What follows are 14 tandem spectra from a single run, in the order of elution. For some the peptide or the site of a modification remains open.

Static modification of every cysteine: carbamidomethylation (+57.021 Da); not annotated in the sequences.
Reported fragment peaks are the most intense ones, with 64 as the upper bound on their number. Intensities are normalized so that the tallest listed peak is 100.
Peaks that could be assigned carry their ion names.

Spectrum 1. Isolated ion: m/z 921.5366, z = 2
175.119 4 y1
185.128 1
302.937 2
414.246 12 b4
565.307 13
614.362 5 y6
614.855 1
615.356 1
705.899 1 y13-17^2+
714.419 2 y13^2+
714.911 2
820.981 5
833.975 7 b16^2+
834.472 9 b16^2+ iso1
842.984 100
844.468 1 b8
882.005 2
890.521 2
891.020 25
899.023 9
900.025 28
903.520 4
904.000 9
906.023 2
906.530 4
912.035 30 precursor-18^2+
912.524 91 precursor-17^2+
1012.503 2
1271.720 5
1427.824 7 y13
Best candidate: TGVRPPVHQVRPLSAAR picked at isotope +1
Conf.: 85%
Other candidates: nothing close
Modifications: none | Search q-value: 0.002 | Protein's organism: Frankia alni | Measured neutral mass: 1841.059 Da (M+1 peak) | Residues the ladder does not order: T1-R4, P5-H8, Q9-R11, P12-A16

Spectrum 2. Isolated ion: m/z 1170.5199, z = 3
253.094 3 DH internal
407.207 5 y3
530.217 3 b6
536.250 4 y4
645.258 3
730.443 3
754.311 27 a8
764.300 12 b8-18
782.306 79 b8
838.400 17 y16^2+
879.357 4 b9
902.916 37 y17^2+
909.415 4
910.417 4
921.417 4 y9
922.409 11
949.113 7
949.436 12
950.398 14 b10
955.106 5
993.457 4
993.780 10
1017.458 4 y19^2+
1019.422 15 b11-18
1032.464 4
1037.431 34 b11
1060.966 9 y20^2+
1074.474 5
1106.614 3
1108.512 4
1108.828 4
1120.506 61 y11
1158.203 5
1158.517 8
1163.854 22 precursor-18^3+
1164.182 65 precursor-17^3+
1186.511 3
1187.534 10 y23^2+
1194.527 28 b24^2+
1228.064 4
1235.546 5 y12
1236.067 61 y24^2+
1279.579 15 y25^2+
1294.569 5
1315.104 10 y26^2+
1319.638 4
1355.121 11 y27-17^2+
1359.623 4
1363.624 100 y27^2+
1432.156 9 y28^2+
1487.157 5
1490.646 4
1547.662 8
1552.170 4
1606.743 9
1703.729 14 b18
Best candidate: GGATQDDHPASPGPVSNDEGRQVDAQGAAGEEMTR picked at isotope +2
Conf.: 90%
Other candidates: nothing close
Modifications: none | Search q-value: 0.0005 | Protein's organism: Frankia alni | Measured neutral mass: 3508.538 Da (M+2 peak) | Residues the ladder does not order: G1-D6, G13-V15, N17-D18, G20-V23, A25-Q26, G27-E31, M33-R35

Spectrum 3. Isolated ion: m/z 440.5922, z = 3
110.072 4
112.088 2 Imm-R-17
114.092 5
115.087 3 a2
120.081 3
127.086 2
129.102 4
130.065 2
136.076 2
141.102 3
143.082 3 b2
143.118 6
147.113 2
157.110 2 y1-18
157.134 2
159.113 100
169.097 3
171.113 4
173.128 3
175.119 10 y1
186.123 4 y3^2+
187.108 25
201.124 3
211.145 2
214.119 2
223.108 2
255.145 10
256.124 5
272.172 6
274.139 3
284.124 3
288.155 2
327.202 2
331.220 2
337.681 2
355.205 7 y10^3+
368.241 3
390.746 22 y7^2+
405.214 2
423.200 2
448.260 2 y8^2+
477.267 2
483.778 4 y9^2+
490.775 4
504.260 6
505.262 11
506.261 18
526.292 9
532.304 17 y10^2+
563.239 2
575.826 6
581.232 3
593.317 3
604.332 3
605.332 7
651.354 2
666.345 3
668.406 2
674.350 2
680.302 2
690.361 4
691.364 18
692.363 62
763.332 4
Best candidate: AALPADPVGRPVR picked at isotope +1
Conf.: 85%
Other candidates: nothing close
Modifications: none | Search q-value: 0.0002 | Protein's organism: Frankia alni | Measured neutral mass: 1318.755 Da (M+1 peak) | Residues the ladder does not order: P7-R10, P11-V12

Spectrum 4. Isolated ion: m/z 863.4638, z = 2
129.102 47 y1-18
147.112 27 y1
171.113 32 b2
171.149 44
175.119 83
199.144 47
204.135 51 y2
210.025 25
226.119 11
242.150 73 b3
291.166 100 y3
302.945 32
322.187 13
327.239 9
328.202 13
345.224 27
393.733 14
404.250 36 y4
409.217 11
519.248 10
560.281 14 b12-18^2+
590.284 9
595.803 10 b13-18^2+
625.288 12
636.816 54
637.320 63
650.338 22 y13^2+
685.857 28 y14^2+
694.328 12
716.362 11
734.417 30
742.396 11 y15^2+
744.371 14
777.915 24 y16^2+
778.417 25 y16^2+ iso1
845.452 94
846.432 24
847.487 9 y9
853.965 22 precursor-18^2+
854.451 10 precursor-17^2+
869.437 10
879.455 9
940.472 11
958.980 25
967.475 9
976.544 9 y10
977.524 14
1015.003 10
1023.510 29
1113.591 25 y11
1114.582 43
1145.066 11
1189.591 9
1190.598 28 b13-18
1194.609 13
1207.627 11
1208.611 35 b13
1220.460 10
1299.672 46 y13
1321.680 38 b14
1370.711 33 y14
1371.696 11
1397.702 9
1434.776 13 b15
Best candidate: VAALAGQ(deam)HETASAILSGK picked at isotope +1
Conf.: 90%
Other candidates: nothing close
Modifications: deamidation on Q7 | Protein's organism: Frankia alni | Measured neutral mass: 1724.913 Da (M+1 peak) | Residues the ladder does not order: V1-A2, G6-Q7, T10-A13

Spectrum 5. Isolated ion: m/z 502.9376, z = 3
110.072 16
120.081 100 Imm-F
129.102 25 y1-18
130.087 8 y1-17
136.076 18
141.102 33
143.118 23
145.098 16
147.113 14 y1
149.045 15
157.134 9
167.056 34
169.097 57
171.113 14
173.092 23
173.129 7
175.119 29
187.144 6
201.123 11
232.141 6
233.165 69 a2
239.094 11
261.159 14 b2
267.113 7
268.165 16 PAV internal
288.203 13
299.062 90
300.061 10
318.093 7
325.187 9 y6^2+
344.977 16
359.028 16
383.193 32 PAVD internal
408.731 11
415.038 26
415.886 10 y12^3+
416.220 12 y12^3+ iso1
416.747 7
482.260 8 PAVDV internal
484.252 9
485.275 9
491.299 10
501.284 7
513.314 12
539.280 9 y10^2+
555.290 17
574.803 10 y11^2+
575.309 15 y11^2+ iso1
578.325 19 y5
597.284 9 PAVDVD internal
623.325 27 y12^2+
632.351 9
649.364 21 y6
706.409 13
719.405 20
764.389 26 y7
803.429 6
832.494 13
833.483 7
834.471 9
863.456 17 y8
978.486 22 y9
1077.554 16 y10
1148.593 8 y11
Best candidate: IFPAVDVDASSTRK picked at isotope +1
Conf.: 99%
Other candidates: nothing close
Modifications: none | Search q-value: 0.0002 | Protein's organism: Frankia alni | Measured neutral mass: 1505.791 Da (M+1 peak) | Residues the ladder does not order: I1-F2, S10-R13

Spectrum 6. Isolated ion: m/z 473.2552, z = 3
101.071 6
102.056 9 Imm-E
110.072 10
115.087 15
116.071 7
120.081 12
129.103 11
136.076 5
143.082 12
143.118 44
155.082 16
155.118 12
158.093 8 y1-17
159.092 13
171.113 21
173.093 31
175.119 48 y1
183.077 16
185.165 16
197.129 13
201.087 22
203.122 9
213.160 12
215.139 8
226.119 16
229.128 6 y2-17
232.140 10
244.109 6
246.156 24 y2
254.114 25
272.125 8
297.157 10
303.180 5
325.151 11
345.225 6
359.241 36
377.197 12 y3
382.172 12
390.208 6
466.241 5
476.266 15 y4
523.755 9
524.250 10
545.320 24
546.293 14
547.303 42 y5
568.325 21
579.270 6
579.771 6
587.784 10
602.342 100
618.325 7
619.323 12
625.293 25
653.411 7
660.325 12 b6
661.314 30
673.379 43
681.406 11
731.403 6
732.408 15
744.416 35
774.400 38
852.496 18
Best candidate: VKTSEDPLAVMAR picked at isotope +1
Conf.: 99%
Other candidates: nothing close
Modifications: none | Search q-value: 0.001 | Protein's organism: Frankia alni | Measured neutral mass: 1416.744 Da (M+1 peak) | Residues the ladder does not order: V1-D6, P7-L8

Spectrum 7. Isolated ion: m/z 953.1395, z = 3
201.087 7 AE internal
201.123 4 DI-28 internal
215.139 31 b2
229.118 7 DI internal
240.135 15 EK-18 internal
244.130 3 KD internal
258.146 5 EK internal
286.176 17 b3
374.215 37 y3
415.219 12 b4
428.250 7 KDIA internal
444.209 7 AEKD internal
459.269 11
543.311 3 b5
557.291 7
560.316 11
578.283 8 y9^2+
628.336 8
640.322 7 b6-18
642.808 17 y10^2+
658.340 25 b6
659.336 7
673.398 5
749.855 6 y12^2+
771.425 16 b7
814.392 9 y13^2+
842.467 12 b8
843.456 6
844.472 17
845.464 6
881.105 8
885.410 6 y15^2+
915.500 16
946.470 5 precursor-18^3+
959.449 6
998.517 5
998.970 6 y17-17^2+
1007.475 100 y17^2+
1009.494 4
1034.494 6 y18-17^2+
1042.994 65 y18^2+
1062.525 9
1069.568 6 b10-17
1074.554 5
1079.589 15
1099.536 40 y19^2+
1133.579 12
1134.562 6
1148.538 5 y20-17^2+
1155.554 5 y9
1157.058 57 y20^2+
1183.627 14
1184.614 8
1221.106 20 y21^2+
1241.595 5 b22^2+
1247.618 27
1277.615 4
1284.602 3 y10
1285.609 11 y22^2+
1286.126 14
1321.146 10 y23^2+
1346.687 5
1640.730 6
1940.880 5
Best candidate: TLAEKDIAPFAAEVDEHERFPDQAR picked at isotope +2
Conf.: 99%
Other candidates: nothing close
Modifications: none | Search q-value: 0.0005 | Protein's organism: Frankia alni | Measured neutral mass: 2856.397 Da (M+2 peak) | Residues the ladder does not order: T1-L2, P9-F10, V14-D15, H17-D22, Q23-R25

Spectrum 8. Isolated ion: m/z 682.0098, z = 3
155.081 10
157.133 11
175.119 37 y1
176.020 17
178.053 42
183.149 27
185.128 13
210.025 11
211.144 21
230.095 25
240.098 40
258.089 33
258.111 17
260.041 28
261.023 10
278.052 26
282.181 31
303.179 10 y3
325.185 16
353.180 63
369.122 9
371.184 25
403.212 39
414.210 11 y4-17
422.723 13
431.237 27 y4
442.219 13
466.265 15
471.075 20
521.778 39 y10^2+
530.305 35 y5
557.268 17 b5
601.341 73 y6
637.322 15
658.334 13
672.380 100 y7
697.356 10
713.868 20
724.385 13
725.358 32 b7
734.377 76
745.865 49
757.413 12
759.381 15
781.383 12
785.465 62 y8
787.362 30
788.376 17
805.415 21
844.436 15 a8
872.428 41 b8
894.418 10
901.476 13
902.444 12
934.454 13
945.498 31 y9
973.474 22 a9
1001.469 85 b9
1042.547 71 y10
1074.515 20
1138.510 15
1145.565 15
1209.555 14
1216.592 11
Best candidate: VDARDPAFEPCLAAVQAGR picked at isotope +1
Conf.: 99%
Other candidates: nothing close
Modifications: only the fixed ones | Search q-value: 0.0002 | Protein's organism: Frankia alni | Measured neutral mass: 2043.008 Da (M+1 peak) | Residues the ladder does not order: V1-D5, P6-A7, A17-G18

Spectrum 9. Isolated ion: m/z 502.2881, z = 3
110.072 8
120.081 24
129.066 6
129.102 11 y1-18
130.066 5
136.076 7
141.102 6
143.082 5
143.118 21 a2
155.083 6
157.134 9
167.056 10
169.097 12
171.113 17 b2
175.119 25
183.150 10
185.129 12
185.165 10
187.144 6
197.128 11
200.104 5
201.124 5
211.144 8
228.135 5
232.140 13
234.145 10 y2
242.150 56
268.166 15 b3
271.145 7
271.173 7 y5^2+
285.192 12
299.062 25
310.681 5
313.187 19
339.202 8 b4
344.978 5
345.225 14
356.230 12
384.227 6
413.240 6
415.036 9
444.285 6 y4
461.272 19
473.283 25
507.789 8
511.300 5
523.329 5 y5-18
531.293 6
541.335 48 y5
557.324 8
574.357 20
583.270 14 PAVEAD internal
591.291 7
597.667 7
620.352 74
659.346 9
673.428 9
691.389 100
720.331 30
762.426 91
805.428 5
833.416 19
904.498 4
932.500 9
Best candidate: VAPAVEADPLPPLSK picked at isotope +1
Conf.: 75%
Other candidates: nothing close
Measured neutral mass: 1503.842 Da (M+1 peak)

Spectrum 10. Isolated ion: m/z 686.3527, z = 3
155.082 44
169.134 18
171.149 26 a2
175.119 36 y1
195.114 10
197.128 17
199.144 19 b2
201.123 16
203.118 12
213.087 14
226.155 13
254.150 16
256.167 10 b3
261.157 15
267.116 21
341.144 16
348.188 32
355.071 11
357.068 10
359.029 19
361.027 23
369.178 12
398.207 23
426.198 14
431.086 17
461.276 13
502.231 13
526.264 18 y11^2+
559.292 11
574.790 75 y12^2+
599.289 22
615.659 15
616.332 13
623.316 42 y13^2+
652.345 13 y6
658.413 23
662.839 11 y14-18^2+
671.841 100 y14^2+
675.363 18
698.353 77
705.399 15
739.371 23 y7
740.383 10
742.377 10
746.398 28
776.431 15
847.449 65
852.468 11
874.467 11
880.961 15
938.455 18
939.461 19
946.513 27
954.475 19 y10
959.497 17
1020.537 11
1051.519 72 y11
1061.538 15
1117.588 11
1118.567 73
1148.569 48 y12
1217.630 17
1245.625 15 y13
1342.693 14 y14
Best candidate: VVGM(ox)DPVPPPPGSASSFAATR picked at isotope +1
Conf.: 75%
Other candidates: VVGMDP(ox)VPPPPGSASSFAATR picked at isotope +1, 10%
Positional isomers that this scan does not fully resolve.
Protein's organism: Frankia alni | Measured neutral mass: 2056.036 Da (M+1 peak)

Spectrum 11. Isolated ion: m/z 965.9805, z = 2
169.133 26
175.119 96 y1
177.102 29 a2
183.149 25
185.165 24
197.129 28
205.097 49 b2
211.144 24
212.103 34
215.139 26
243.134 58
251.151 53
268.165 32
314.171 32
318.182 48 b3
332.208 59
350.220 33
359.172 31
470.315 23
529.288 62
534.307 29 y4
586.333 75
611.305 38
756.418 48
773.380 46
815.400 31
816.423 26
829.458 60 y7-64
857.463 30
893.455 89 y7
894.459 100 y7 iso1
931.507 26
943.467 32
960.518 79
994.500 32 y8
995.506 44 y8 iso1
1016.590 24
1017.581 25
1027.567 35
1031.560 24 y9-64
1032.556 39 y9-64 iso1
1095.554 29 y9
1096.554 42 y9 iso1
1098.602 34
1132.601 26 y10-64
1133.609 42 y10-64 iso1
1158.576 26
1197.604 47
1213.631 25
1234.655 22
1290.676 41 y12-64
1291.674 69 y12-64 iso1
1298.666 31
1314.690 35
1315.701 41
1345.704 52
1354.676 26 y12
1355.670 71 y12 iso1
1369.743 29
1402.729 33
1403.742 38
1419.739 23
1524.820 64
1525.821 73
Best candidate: GFIEQGTTTTPFDM(ox)LVR picked at isotope +2
Conf.: 99%
Other candidates: nothing close
Modifications: oxidation on M14 | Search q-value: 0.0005 | Protein's organism: Frankia alni | Measured neutral mass: 1929.946 Da (M+2 peak) | Residues the ladder does not order: G1-F2, E4-Q5, G6-T8, P11-D13, M14-V16

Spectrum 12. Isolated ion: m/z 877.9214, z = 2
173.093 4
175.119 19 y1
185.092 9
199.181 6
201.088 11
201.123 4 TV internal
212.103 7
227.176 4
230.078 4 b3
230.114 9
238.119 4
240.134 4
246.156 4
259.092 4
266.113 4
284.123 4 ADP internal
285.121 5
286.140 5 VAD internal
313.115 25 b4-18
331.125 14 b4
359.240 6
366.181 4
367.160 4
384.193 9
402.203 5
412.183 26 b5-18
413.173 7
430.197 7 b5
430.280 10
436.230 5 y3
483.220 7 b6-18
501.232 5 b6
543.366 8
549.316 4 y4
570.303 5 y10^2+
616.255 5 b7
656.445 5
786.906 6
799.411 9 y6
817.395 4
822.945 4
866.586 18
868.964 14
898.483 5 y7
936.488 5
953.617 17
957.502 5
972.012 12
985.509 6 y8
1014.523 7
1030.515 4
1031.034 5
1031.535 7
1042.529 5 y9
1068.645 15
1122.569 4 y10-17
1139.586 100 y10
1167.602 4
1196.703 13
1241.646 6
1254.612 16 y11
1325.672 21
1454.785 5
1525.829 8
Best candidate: N(deam)GGTVADPGSVSYLFNR
Conf.: 98%
Other candidates: nothing close
Modifications: deamidation on N1 | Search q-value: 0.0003 | Protein's organism: Frankia alni | Measured neutral mass: 1753.828 Da | Residues the ladder does not order: N1-G3, S12-Y13, F15-N16

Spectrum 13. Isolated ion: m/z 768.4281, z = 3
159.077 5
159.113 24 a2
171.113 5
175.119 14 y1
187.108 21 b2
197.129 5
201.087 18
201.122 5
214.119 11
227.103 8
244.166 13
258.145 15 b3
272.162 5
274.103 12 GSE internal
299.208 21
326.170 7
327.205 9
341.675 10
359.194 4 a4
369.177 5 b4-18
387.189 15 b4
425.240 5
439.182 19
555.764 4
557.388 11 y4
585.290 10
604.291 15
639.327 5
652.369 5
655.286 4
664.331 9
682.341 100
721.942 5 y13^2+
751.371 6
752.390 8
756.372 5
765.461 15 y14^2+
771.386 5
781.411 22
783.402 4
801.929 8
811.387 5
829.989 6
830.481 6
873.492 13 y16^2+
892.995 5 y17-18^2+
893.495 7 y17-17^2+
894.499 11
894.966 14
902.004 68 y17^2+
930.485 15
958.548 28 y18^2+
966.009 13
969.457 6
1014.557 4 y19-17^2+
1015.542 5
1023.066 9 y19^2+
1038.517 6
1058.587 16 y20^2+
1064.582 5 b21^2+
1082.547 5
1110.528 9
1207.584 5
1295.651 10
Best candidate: SVAEIGSESGVTTSLLVDLLRR picked at isotope +1
Conf.: 90%
Other candidates: nothing close
Modifications: none | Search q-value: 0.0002 | Protein's organism: Frankia alni | Measured neutral mass: 2302.262 Da (M+1 peak) | Residues the ladder does not order: S1-V2, S7-E8, G10-D18, L19-R21

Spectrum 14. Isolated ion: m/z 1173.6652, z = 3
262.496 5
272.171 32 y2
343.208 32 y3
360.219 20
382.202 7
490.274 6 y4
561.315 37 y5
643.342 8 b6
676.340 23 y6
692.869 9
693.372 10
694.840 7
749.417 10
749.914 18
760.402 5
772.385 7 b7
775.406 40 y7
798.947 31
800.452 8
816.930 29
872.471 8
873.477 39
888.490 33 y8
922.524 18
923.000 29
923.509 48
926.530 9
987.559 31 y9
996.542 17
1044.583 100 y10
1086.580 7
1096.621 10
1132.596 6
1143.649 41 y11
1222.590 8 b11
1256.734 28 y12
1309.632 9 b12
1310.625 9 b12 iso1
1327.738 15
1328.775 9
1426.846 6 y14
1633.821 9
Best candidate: FTPPSIEYSSLSPLLIVFVVALVGVLVDAFAPR picked at isotope +2
Conf.: 99%
Other candidates: nothing close
Modifications: none | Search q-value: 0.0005 | Protein's organism: Frankia alni | Measured neutral mass: 3517.974 Da (M+2 peak) | Residues the ladder does not order: F1-I6, Y8-L11, P13-V19, V20-A21, P32-R33

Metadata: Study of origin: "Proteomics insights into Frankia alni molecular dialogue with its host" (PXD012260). Sampled organism(s): Frankia alni ACN14a. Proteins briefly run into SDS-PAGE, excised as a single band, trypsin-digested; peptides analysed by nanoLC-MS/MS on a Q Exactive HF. Recorded for this sample: strain: ACN14a. Proteolytic enzyme: trypsin.